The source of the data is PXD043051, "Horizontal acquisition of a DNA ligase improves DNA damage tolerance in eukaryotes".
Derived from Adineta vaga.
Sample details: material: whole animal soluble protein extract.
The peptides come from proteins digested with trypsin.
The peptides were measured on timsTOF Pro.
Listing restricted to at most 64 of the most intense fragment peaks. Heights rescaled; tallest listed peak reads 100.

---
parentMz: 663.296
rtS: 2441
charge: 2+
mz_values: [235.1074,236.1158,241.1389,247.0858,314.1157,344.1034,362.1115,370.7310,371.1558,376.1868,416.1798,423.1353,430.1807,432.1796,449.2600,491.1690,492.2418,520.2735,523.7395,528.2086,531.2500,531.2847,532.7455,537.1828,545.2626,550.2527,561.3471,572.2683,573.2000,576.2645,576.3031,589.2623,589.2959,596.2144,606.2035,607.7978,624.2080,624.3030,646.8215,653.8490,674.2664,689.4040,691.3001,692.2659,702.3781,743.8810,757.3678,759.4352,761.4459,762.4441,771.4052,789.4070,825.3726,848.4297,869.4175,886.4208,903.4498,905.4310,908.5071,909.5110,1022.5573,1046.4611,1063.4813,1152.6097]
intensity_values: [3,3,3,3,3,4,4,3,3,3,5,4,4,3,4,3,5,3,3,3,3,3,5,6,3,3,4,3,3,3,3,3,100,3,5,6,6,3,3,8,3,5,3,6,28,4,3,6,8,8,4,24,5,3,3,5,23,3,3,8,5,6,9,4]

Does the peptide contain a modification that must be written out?
Yes, the peptide is modified: carbamidomethylation on C3.

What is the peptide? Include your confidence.
DFC(cam)NSLPTDTR
Probability correct: 0.99

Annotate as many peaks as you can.
589.2959 [y5], 702.3781 [y6], 789.4070 [y7], 903.4498 [y8], 1063.4813 [y9], 624.2080 [b5], 537.1828 [b4], 1046.4611 [y9-NH3], 606.2035 [b5-H2O], 492.2418 [y4], 886.4208 [y8-NH3], 423.1353 [b3], 362.1115 [internal C(cam)NS], 344.1034 [internal C(cam)NS-H2O], 771.4052 [y7-H2O], 523.7395 [y9-NH3^2], 235.1074 [a2], 596.2144 [a5], 572.2683 [y5-NH3]